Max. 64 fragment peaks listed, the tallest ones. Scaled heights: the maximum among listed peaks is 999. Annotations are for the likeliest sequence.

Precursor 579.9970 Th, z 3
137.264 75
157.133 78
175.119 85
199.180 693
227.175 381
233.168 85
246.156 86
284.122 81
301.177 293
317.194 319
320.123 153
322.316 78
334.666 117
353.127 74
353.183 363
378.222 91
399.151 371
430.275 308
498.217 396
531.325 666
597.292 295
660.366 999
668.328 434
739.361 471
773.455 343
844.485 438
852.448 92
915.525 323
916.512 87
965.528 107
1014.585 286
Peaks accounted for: y1 +R (175.119), y2 +A (246.156), y3 +A (317.194), y4 +L (430.275), y5 +T (531.325), y6 +E (660.366), y7 +I (773.455), y8 +A (844.485), y9 +A (915.525), y10 +V (1014.585), b2 +IL (227.175), b10 (965.528), y7-H2O++ (378.222), a2 (199.180), internal PGE (284.122), internal PGED (399.151), internal PGEDV (498.217), internal PGEDVV (597.292)
Proposed sequence: ILPGEDVVAAIETLAAR
Probability: 99%
Modified residues: none
Error: +1.1 ppm
Share of listed intensity explained: 72%
Backbone bonds with an ion: 11 of 16
From protein: PPC domain-containing protein (Pden_4821, A1BBI8)
Precursor neutral mass: 1736.969 Da
Order not fixed by the main ion series: P3-V7

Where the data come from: Sample source (organism): Paracoccus denitrificans SD1. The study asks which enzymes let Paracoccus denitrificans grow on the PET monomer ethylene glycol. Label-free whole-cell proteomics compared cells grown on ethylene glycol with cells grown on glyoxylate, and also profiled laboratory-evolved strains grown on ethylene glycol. Sample details: material: cells. The sample was digested using trypsin. Acquired on Orbitrap Exploris 480 with HCD.